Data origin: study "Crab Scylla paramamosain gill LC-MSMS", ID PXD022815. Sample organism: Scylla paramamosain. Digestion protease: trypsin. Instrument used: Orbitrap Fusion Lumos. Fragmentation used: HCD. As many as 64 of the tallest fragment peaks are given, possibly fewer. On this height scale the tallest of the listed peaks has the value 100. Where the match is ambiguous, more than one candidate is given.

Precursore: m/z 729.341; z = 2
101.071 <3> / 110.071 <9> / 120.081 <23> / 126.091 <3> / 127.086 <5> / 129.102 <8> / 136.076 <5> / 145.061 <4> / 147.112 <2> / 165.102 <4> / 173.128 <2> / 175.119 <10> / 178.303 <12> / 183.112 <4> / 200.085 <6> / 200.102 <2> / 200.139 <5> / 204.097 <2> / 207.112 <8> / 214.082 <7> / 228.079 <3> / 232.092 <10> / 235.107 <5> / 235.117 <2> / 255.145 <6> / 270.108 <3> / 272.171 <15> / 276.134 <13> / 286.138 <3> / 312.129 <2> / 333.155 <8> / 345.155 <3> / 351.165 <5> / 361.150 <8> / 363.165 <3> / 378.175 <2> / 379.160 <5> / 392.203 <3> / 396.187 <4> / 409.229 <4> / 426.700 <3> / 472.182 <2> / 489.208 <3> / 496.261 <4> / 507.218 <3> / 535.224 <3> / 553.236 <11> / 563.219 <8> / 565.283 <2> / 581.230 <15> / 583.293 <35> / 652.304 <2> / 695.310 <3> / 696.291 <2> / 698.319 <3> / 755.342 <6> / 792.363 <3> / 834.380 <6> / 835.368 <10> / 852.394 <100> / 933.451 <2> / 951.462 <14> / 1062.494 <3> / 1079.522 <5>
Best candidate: SGSFQVPGDSSHPR
How sure: confident
Mods: none
Elemental formula: C61H92N20O22
Monoisotopic mass: 1456.6695 Da
Share of listed intensity explained: 77%
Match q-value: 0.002
Specificity: one end was not made by the enzyme
Stretches of unproven order: S1-G2
Peak assignments:
101.07,imm Q
110.07,imm H
120.08,imm F
145.06,b2
175.12,y1
204.10,a3
207.11,internal SF-28
214.08,b3-18
232.09,b3
235.11,internal SF
235.12,internal HP
255.15,y2-17
270.11,internal PGD
272.17,y2
276.13,internal FQ
312.13,internal SSH
345.16,internal SFQ-18
351.17,a4
361.15,b4-18
363.17,internal SFQ
378.18,y7^2
379.16,b4
392.20,y3-17
409.23,y3
426.70,y8^2
489.21,b5-18
496.26,y4
507.22,b5
565.28,y5-18
581.23,internal PGDSSH
583.29,y5
698.32,y6
755.34,y7
834.38,y8-18
835.37,y8-17
852.39,y8
933.45,y9-18
951.46,y9
1062.49,y10-17
1079.52,y10